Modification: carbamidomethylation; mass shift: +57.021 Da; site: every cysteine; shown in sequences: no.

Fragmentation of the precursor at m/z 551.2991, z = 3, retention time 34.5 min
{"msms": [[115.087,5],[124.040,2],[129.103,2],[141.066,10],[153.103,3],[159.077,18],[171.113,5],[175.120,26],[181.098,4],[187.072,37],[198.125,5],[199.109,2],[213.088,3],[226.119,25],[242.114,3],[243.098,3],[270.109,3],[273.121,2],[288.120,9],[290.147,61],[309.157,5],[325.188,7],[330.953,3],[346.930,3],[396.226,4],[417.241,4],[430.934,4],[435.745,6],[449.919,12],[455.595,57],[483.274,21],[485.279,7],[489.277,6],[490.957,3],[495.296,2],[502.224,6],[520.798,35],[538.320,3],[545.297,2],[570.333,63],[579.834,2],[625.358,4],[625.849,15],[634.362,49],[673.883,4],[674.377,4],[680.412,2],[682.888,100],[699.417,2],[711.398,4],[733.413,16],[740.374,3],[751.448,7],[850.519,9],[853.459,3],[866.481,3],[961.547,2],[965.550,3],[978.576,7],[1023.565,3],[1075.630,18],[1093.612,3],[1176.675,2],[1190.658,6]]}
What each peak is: 175.120 [y1 +R] | 290.147 [y2 +D] | 502.224 [y4 +PD] | 435.745 [y7^2+ +IVR] | 485.279 [y8^2+ +V] | 520.798 [y9^2+ +A] | 570.333 [y10^2+ +V] | 634.362 [y11^2+ +Q] | 682.888 [y12^2+ +P] | 455.595 [y12^3+] | 733.413 [y13^2+ +T] | 489.277 [y13^3+] | 187.072 [b2 +GE] | 288.120 [b3 +T] | 273.121 [y2-17] | 740.374 [y6-17] | 853.459 [y7-17] | 1023.565 [y9-17] | 625.358 [y11-18^2+] | 625.849 [y11-17^2+] | 673.883 [y12-18^2+] | 674.377 [y12-17^2+] | 270.109 [b3-18] | 159.077 [a2] | 545.297 [precursor-18^3+] | 171.113 [int. VA] | 181.098 [int. TP-18] | 198.125 [int. PQ-28] | 199.109 [int. TP] | 213.088 [int. PD] | 226.119 [int. PQ] | 325.188 [int. PQV] | 396.226 [int. PQVA] | 495.296 [int. PQVAV]
Top candidate: GETPQVAVIVRPDDR
ID confidence: 99%
PTMs: none; Mass error: +4.0 ppm; Bonds covered: 10 of 14; Source protein: Eukaryotic translation initiation factor 4 gamma 1 (EIF4G1, Q04637); Order not fixed by the main ion series: G1-E2, I9-R11, P12-D13

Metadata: The analysed material came from Homo sapiens. Fragmentation = HCD.